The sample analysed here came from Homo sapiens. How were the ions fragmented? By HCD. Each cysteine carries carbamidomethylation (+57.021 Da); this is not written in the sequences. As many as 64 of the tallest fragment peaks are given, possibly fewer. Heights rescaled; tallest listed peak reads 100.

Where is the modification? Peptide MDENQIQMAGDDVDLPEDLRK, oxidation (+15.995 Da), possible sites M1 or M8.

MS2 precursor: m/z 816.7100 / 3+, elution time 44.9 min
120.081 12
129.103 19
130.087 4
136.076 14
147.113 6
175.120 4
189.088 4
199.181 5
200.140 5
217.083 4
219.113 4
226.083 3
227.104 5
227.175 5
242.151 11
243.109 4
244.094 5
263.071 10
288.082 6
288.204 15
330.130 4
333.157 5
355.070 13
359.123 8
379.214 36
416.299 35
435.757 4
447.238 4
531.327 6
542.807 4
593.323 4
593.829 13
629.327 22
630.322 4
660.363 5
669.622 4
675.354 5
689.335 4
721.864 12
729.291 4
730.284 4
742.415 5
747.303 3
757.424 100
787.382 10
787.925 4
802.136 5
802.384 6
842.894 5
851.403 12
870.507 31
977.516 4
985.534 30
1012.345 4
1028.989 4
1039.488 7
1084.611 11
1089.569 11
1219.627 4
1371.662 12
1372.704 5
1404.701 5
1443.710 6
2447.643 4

Fits M1, not M8: b2 at 263.071, y14++ at 787.382 and y15++ at 851.403. The site is M1, and the peptide is written M[Oxidation]DENQIQMAGDDVDLPEDLRK.

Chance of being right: 0.99
Peak annotations:
y1-H2O: 129.10
y1-NH3: 130.09
y1: 147.11
y3-NH3++: 200.14
internal EN-H2O: 226.08
internal PE: 227.10
internal QI: 242.15
internal NQ: 243.11
internal EN: 244.09
b2: 263.07
internal GDD: 288.08
internal DDV: 330.13
internal DEN: 359.12
y6++: 379.21
y3: 416.30
y7++: 435.76
y4: 531.33
y9++: 542.81
y5: 660.36
y13++: 721.86
b6-H2O: 729.29
b6: 747.30
y6: 757.42
y14++: 787.38
y15-NH3++: 842.89
y15++: 851.40
y7: 870.51
y8: 985.53
y9: 1084.61